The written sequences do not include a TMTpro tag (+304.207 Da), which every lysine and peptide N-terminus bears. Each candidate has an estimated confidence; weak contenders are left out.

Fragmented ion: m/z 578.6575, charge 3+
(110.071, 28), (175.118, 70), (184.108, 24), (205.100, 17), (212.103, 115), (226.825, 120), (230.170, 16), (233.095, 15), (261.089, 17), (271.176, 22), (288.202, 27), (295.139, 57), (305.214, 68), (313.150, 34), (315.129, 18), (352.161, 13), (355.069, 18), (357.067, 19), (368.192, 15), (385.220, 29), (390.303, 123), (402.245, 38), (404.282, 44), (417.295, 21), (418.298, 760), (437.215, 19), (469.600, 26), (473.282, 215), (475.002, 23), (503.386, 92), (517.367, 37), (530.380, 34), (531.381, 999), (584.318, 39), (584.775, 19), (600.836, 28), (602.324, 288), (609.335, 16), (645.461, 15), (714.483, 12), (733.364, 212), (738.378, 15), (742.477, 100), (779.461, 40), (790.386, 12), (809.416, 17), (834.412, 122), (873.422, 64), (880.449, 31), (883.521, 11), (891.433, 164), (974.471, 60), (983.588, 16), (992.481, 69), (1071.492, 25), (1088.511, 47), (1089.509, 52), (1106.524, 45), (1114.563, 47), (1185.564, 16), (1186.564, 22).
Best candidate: LIPNTGTMEANLR
Confidence: secure
Molecular formula: C68[13C]7H129N19[15N]2O23S
Calculated monoisotopic mass: 1732.9466 Da
Precursor mass error: +2.3 ppm
Intensity explained: 86%
Cleavages seen: 12 of 12
Measured neutral mass: 1732.951 Da
Order not fixed by the main ion series: none
Interpreted peaks:
(110.071, 28) = unknown, (175.118, 70) = y1, (184.108, 24) = PN-28 internal, (205.100, 17) = TM-28 internal, (212.103, 115) = PN internal, (226.825, 120) = unknown, (230.170, 16) = unknown, (233.095, 15) = TM internal, (261.089, 17) = ME internal, (271.176, 22) = y2-17, (288.202, 27) = y2, (295.139, 57) = PNT-18 internal, (305.214, 68) = whole tag, (313.150, 34) = PNT internal, (315.129, 18) = EAN internal, (352.161, 13) = unknown, (355.069, 18) = unknown, (357.067, 19) = unknown, (368.192, 15) = unknown, (385.220, 29) = y3-17, (390.303, 123) = a1, (402.245, 38) = y3, (404.282, 44) = unknown, (417.295, 21) = unknown, (418.298, 760) = b1, (437.215, 19) = y8-18^2, (469.600, 26) = unknown, (473.282, 215) = y4, (475.002, 23) = unknown, (503.386, 92) = a2, (517.367, 37) = unknown, (530.380, 34) = unknown, (531.381, 999) = b2, (584.318, 39) = y5-18, (584.775, 19) = unknown, (600.836, 28) = unknown, (602.324, 288) = y5, (609.335, 16) = unknown, (645.461, 15) = unknown, (714.483, 12) = a4, (733.364, 212) = y6, (738.378, 15) = unknown, (742.477, 100) = b4, (779.461, 40) = unknown, (790.386, 12) = unknown, (809.416, 17) = unknown, (834.412, 122) = y7, (873.422, 64) = y8-18, (880.449, 31) = unknown, (883.521, 11) = b6-17, (891.433, 164) = y8, (974.471, 60) = y9-18, (983.588, 16) = b7-18, (992.481, 69) = y9, (1071.492, 25) = unknown, (1088.511, 47) = y10-18, (1089.509, 52) = y10-18 13C, (1106.524, 45) = y10, (1114.563, 47) = unknown, (1185.564, 16) = y11-18, (1186.564, 22) = y11-18 13C.
Likely co-fragmented peptide: VIFDVAHNPHAAEYLTGR, 4+, precursor 579.31. Ions: b2 517.367, y5 609.335, y6 738.378, b4 779.461, y7 809.416, y8 880.449, y10 1114.563

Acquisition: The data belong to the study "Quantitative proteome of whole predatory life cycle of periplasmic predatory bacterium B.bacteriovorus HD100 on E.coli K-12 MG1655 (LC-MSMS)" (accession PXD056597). This one is from Bdellovibrio bacteriovorus HD100. Digestion of the proteins employed trypsin. Mass spectrometer: Orbitrap Fusion Lumos.